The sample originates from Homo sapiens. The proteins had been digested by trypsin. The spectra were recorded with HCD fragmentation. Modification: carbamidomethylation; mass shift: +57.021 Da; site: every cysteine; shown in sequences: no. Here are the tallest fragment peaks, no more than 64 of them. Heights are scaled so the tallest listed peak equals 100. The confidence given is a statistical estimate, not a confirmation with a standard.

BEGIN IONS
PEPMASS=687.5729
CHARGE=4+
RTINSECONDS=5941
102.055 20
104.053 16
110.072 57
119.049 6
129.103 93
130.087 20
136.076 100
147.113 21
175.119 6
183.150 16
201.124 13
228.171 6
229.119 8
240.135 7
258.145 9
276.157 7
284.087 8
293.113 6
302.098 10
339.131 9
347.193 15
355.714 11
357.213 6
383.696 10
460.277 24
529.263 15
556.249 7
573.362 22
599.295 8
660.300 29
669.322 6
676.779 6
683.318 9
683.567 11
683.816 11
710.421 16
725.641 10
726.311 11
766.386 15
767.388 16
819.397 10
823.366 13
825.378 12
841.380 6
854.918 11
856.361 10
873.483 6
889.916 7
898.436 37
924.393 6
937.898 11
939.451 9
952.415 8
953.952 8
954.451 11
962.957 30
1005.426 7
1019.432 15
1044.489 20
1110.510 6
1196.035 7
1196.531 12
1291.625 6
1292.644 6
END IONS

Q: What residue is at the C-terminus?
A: K, lysine.

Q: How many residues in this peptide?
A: Residue count: 23.

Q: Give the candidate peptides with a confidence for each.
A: KVEGDMYESANSRDEYYHLLAEK
Conf.: 99%
Alternative assignments: n/a

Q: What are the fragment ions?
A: imm. E = 102.055 | imm. M = 104.053 | imm. H = 110.072 | y1-18 = 129.103 | y1-17 = 130.087 | imm. Y = 136.076 | y1 = 147.113 | VE-28 internal = 201.124 | b2 = 228.171 | VE internal = 229.119 | y2-18 = 258.145 | y2 = 276.157 | EGD-18 internal = 284.087 | YE internal = 293.113 | EGD internal = 302.098 | y3 = 347.193 | y6(2+) = 355.714 | b3 = 357.213 | y4 = 460.277 | b5 = 529.263 | y5 = 573.362 | y15(3+) = 599.295 | b6 = 660.300 | precursor-17(4+) = 683.318 | precursor-17(4+)+i = 683.567 | precursor-17(4+)+2i = 683.816 | y6 = 710.421 | b18(3+) = 725.641 | y13(2+) = 819.397 | b7 = 823.366 | y14(2+) = 854.918 | b15(2+) = 856.361 | y7 = 873.483 | y15-17(2+) = 889.916 | y15(2+) = 898.436 | b16(2+) = 937.898 | b8 = 952.415 | y16-18(2+) = 953.952 | y16-17(2+) = 954.451 | y16(2+) = 962.957 | b17(2+) = 1019.432 | y17(2+) = 1044.489 | y20(2+) = 1196.035 | y20(2+)+i = 1196.531

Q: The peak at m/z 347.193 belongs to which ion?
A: m/z 347.193 is y3: the last 3 residues (AEK), charge 1+.

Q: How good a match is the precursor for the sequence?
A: Calculated m/z 687.5709 implies an error of +2.9 ppm.

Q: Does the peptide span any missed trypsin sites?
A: 2 missed: after K1 and R13.